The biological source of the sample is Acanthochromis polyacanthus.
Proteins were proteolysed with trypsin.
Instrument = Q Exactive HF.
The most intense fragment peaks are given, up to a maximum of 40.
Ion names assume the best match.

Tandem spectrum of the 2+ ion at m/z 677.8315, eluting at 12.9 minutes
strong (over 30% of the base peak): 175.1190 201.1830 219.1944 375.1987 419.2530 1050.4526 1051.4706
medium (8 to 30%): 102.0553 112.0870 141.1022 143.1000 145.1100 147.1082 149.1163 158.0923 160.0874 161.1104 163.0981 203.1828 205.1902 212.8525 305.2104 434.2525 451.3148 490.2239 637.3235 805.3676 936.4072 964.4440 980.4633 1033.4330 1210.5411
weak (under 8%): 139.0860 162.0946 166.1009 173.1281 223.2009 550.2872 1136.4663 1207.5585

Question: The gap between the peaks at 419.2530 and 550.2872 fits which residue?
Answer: Peak-to-peak difference 131.0342; matches methionine (M), residue mass 131.0405.

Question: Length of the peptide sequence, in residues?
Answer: Length: 9 residues.

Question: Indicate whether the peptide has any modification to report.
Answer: Yes, the peptide is modified: an iTRAQ 8-plex tag on the N-terminus.

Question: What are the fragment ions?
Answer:
- 102.0553: imm E
- 112.0870: imm R-NH3
- 158.0923: y1-NH3
- 175.1190: y1
- 305.2104: whole tag
- 375.1987: y3
- 419.2530: b1
- 490.2239: y4
- 550.2872: b2
- 637.3235: b3
- 805.3676: y7
- 936.4072: y8
- 980.4633: b6

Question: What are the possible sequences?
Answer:
* [iTRAQ8plex]-NMSVEDAER [99%]

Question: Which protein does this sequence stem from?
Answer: Catalase (A0A3Q1GE11), residues 244 to 252; it is shared, with other genes numbering 1.

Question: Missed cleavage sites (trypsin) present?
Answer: No, none.

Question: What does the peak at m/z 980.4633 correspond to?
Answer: Assignment for m/z 980.4633: b6, i.e. the first 6 residues (NMSVED), charge 1+.